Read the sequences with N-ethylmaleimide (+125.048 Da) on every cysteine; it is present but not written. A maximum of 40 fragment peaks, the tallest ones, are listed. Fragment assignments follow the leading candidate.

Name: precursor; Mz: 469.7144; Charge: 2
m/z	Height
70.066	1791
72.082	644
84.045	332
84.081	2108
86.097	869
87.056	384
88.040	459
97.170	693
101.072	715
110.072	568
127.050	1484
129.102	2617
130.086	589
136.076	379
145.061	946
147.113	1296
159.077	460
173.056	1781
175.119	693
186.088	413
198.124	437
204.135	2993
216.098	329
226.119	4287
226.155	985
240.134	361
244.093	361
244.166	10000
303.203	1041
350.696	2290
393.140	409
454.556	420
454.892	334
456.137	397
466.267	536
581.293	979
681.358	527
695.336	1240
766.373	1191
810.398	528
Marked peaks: 204.135 [y2]; 129.102 [y1-18]; 84.081 [immonium K-17]; 173.056 [b2]; 147.113 [y1]; 695.336 [y6]; 766.373 [y7]; 303.203 [y3]; 581.293 [y5]; 145.061 [a2]; 72.082 [immonium V]; 130.086 [y1-17]; 466.267 [y4]; 88.040 [immonium D]; 393.140 [internal NDY]; 456.137 [b5-17]; 87.056 [immonium N]; 136.076 [immonium Y]; 244.093 [b3]; 216.098 [a3]
Possible sequences: {"GDANDYVGK": "99%"}
Molecular formula: C39H59N11O16 | Mass error: +0.1 ppm | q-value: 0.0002 | Observed mass: 937.414 Da | Residues the ladder does not order: G1-D2

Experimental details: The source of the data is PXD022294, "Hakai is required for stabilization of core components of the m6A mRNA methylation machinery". The sample comes from Drosophila melanogaster. The proteins had been digested by trypsin. Which instrument and fragmentation? Q Exactive Plus and HCD.